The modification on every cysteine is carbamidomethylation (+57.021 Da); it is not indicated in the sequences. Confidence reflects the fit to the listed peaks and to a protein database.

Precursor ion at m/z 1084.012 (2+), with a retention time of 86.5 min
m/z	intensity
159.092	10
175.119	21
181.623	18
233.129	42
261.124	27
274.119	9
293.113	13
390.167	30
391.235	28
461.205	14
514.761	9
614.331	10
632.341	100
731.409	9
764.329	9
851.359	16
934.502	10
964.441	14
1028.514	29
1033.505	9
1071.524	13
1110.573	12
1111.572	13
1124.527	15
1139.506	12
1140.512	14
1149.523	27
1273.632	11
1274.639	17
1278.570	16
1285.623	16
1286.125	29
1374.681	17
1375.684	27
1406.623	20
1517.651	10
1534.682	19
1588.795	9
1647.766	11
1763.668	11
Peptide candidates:
* VFSWLQQEGQLSEEEMAR, high
Modifications: none
Molecular formula: C94H143N25O32S
Calculated mass: 2166.0052 Da
Backbone bonds with an ion: 9 of 17
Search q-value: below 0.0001
Peaks accounted for:
159.092	10	imm(W)
175.119	21	y1
181.623	18	unassigned
233.129	42	unassigned
261.124	27	unassigned
274.119	9	unassigned
293.113	13	unassigned
390.167	30	unassigned
391.235	28	unassigned
461.205	14	unassigned
514.761	9	unassigned
614.331	10	unassigned
632.341	100	unassigned
731.409	9	unassigned
764.329	9	y6
851.359	16	y7
934.502	10	unassigned
964.441	14	y8
1028.514	29	unassigned
1033.505	9	unassigned
1071.524	13	unassigned
1110.573	12	unassigned
1111.572	13	unassigned
1124.527	15	unassigned
1139.506	12	unassigned
1140.512	14	unassigned
1149.523	27	y10
1273.632	11	unassigned
1274.639	17	unassigned
1278.570	16	y11
1285.623	16	unassigned
1286.125	29	unassigned
1374.681	17	unassigned
1375.684	27	unassigned
1406.623	20	y12
1517.651	10	y13-NH3
1534.682	19	y13
1588.795	9	unassigned
1647.766	11	y14
1763.668	11	unassigned

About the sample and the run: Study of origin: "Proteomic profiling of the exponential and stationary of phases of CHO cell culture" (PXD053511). Species sampled: Cricetulus griseus. Sample conditions: strain: CHO-K1GS (non-antibody producing); material: cell pellet; medium: CD FortiCHO with 4 mM L-glutamine; treatment: cycloheximide before harvest; dose: 100 µg/ml for 5 min; time: 96 h (exponential phase). The proteins had been digested by trypsin. Peptides were fragmented with HCD and the spectra were recorded on Orbitrap Eclipse.